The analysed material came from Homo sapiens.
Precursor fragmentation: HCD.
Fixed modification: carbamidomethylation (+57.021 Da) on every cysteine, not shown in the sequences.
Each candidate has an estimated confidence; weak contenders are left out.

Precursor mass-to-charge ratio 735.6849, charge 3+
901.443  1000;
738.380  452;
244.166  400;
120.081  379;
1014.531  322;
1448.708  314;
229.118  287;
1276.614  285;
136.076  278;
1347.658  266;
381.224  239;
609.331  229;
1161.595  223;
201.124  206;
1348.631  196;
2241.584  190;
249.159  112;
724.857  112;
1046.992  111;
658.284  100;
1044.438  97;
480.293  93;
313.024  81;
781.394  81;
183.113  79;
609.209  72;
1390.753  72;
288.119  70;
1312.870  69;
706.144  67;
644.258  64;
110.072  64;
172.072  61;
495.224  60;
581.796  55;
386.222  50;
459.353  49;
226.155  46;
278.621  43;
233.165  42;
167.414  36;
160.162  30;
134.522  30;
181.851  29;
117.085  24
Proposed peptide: IDNGDELTADFLYEEVHPK, 0.99
Mods: none | Theoretical neutral mass: 2204.0273 Da | Mass error: +2.5 ppm | Matched intensity: 79% | Backbone bonds with an ion: 13 of 18 | Source protein: Twinfilin-1 (TWF1, Q12792) | Protein's organism: Homo sapiens | Residues whose order the peaks leave open: I1-D2, N3-E6, P18-K19
Ions assigned:
901.443  1000 y7;
738.380  452 y6;
244.166  400 y2;
120.081  379 immonium F;
1014.531  322 y8;
1448.708  314 y12;
229.118  287 b2;
1276.614  285 y10;
136.076  278 immonium Y;
1347.658  266 y11;
381.224  239 y3;
609.331  229 y5;
1161.595  223 y9;
201.124  206 a2;
1348.631  196 unknown;
2241.584  190 unknown;
249.159  112 unknown;
724.857  112 y12++;
1046.992  111 unknown;
658.284  100 unknown;
1044.438  97 b10;
480.293  93 y4;
313.024  81 unknown;
781.394  81 y13++;
183.113  79 unknown;
609.209  72 unknown;
1390.753  72 unknown;
288.119  70 internal TAD;
1312.870  69 unknown;
706.144  67 unknown;
644.258  64 b6;
110.072  64 immonium H;
172.072  61 internal NG;
495.224  60 internal EEVH;
581.796  55 unknown;
386.222  50 unknown;
459.353  49 unknown;
226.155  46 y2-H2O;
278.621  43 unknown;
233.165  42 unknown;
167.414  36 unknown;
160.162  30 unknown;
134.522  30 unknown;
181.851  29 unknown;
117.085  24 unknown